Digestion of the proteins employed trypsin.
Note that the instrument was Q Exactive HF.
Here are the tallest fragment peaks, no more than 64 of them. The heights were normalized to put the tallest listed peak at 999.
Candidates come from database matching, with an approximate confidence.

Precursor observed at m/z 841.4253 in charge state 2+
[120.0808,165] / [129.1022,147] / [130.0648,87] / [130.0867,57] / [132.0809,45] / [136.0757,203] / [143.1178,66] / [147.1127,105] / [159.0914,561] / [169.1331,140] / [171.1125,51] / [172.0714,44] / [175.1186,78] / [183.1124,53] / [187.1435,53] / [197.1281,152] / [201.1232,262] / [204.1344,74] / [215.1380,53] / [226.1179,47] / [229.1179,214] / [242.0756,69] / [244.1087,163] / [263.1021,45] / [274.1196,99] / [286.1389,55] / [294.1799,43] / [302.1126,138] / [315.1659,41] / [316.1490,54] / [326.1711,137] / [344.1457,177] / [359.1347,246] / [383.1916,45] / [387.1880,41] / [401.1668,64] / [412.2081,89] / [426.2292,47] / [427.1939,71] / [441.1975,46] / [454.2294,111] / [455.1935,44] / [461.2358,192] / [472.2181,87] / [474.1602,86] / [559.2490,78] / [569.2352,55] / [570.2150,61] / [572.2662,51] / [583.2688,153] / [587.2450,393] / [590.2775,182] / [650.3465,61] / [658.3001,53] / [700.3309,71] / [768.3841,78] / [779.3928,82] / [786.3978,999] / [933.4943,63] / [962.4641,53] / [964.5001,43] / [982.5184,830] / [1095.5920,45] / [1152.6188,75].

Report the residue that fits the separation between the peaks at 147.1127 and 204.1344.
Difference 57.0217, in line with glycine (G) (residue mass 57.0215).

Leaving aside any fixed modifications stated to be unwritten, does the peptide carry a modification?
No reportable modification.

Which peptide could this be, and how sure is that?
DLDWGIPVPVEGAEGK
Certainty: 0.99

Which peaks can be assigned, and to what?
129.1022	y1-H2O
130.0867	y1-NH3
143.1178	int. GI-CO
147.1127	y1
159.0914	imm W
169.1331	int. PV-CO
171.1125	int. GI
197.1281	int. PV
201.1232	a2
204.1344	y2
229.1179	b2
244.1087	int. WG
274.1196	int. DW-CO
286.1389	int. VEG
294.1799	int. PVP
302.1126	int. DW
315.1659	y3-H2O
316.1490	a3
326.1711	int. PVE
344.1457	b3
359.1347	int. DWG
383.1916	int. PVEG
387.1880	y4-NH3
454.2294	int. PVEGA
461.2358	y5
472.2181	int. LDWG
559.2490	a5
569.2352	b5-H2O
572.2662	y6-H2O
583.2688	int. PVEGAE
587.2450	b5
590.2775	y6
700.3309	b6
768.3841	y8-H2O
786.3978	y8
964.5001	y10-H2O
982.5184	y10
1152.6188	y12

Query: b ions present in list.
b2, b3, b5 and b6.

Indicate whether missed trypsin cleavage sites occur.
Zero.